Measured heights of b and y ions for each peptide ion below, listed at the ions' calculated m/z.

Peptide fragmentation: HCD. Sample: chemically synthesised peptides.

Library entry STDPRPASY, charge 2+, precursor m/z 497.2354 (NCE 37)
182.081	13	y1
189.087	11	b2
269.113	6	y2
304.114	1	b3
345.682	2	y6++
437.203	7	y4
557.268	1	b5
593.304	3	y5
690.357	100	y6
725.358	1	b7
805.384	1	y7

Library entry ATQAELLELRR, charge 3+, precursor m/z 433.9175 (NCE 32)
173.092	16	b2
175.119	21	y1
222.656	13	y3++
287.177	4	y4++
301.151	2	b3
331.220	1	y2
343.719	12	y5++
400.261	34	y6++
444.304	7	y3
464.782	31	y7++
500.301	100	y8++
564.330	73	y9++
573.347	5	y4
614.854	19	y10++
686.431	4	y5
799.515	3	y6
928.557	1	y7

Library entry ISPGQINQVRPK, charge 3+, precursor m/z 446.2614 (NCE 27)
201.123	15	b2
244.166	3	y2
400.267	4	y3
491.793	3	y8++
499.335	4	y4
520.304	10	y9++
568.830	100	y10++
612.346	24	y11++
627.394	3	y5
741.437	6	y6
854.521	3	y7
1039.601	2	y9

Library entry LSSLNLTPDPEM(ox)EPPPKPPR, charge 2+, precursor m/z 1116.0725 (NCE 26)
369.224	45	y3
515.282	18	b5
628.366	18	b6
645.829	18	y11++
729.414	36	b7
751.869	18	y13++
788.478	73	y7
802.393	18	y14++
915.956	9	y16++
941.494	36	b9
1290.651	91	y11
1443.667	9	b13
1502.731	100	y13
1603.778	27	y14

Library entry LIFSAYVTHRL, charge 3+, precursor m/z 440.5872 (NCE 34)
213.135	2	y3++
227.175	20	b2
263.658	5	y4++
288.203	12	y2
313.193	6	y5++
394.724	15	y6++
425.262	27	y3
430.243	10	y7++
473.759	14	y8++
526.310	100	y4
547.293	7	y9++
625.378	73	y5
788.441	52	y6
859.478	38	y7
946.510	38	y8
1093.579	4	y9

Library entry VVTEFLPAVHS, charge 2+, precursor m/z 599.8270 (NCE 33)
199.144	49	b2
243.109	50	y2
255.637	3	y5++
300.192	10	b3
342.177	11	y3
413.214	4	y4
429.234	6	b4
510.267	100	y5
576.303	2	b5
623.351	19	y6
770.420	22	y7
899.462	7	y8
1000.510	25	y9
1099.578	1	y10

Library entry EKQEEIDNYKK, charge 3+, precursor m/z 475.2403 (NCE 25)
147.113	17	y1
258.145	3	b2
275.208	10	y2
276.661	27	y4++
322.648	7	b5++
334.174	20	y5++
386.203	7	b3
390.716	43	y6++
438.271	13	y3
455.237	10	y7++
515.246	7	b4
519.759	20	y8++
552.314	37	y4
583.788	37	y9++
639.304	10	b10++
644.289	30	b5
647.836	10	y10++
667.341	100	y5
780.425	27	y6
872.400	7	b7
909.468	3	y7

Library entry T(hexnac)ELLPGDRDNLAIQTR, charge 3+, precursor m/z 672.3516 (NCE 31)
175.119	6	y1
404.225	2	y3
517.309	3	y4
543.804	26	y9++
588.346	3	y5
629.829	3	y11++
678.355	100	y12++
734.897	22	y13++
791.439	53	y14++
815.473	9	y7
855.960	3	y15++
870.444	1	b14++

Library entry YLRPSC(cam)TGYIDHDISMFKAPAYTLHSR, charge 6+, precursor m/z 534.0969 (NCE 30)
175.119	12	y1
200.109	18	y3++
217.132	3	b3++
256.651	2	y4++
262.151	20	y2
277.155	7	b2
307.174	3	y5++
309.174	2	b5++
315.503	23	y8+++
339.182	2	y9+++
381.880	2	y10+++
388.706	10	y6++
389.189	3	b6++
399.210	53	y3
424.225	10	y7++
430.903	3	y11+++
433.256	7	b3
439.713	2	b7++
468.224	6	b8++
472.751	100	y8++
508.270	33	y9++
512.294	29	y4
572.317	9	y10++
606.298	2	b10++
613.342	34	y5
617.341	12	b5
625.317	8	y16+++
645.851	8	y11++
663.660	8	y17+++
754.888	7	y13++
776.405	33	y6
789.854	11	b13++
846.396	8	b14++
847.442	21	y7
868.943	3	y15++
889.912	11	b15++
935.440	11	b8
937.473	3	y16++
944.495	40	y8
1015.532	10	y9

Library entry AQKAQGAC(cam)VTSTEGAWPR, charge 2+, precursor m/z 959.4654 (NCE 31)
175.119	11	y1
200.103	49	b2
272.172	35	y2
328.198	29	b3
399.235	55	b4
458.251	16	y3
527.294	18	b5
586.310	28	y5
655.352	14	b7
715.352	18	y6
815.383	8	b8
816.400	9	y7
859.918	65	y16++
903.432	29	y8
1004.480	55	y9
1015.499	8	b10
1103.548	24	y10
1263.579	56	y11
1334.616	23	y12
1391.637	100	y13
1519.696	74	y14
1590.733	78	y15
1718.828	9	y16

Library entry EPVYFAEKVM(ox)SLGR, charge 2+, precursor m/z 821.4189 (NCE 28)
227.103	8	b2
232.140	17	y2
326.171	17	b3
432.257	25	y4
489.234	25	b4
577.305	33	y10++
579.292	25	y5
636.303	25	b5
658.837	75	y11++
678.360	42	y6
707.340	17	b6
708.371	33	y12++
756.898	83	y13++
806.455	50	y7
836.383	17	b7
935.498	58	y8
1006.535	100	y9
1153.603	83	y10
1316.667	50	y11
1415.735	8	y12